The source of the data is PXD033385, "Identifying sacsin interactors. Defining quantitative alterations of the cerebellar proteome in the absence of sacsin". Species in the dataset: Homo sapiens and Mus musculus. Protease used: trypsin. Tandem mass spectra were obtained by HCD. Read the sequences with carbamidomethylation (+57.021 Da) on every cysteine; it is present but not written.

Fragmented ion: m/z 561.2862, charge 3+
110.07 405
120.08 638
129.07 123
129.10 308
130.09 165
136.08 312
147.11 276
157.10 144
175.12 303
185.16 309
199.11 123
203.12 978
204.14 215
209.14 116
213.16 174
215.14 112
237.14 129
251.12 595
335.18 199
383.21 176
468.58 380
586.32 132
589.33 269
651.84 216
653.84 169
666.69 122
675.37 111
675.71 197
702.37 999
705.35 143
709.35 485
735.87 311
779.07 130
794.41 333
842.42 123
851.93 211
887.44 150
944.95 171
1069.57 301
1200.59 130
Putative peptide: FMPESPRFLLEMGK, fairly high, 90%
Formula: C77H120N18O20S2
Theoretical neutral mass: 1680.8368 Da
Matched intensity: 39%
Cleavages seen: 6 of 13
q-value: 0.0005
Residues whose order the peaks leave open: F1-M2, S5-E11
Peak labels: 120.08 = immonium F | 129.10 = y(1)-H2O | 130.09 = y(1)-NH3 | 147.11 = y(1) | 204.14 = y(2) | 251.12 = a(2) | 335.18 = y(3) | 468.58 = y(12)³⁺ | 589.33 = y(10)²⁺ | 653.84 = y(11)²⁺ | 702.37 = y(12)²⁺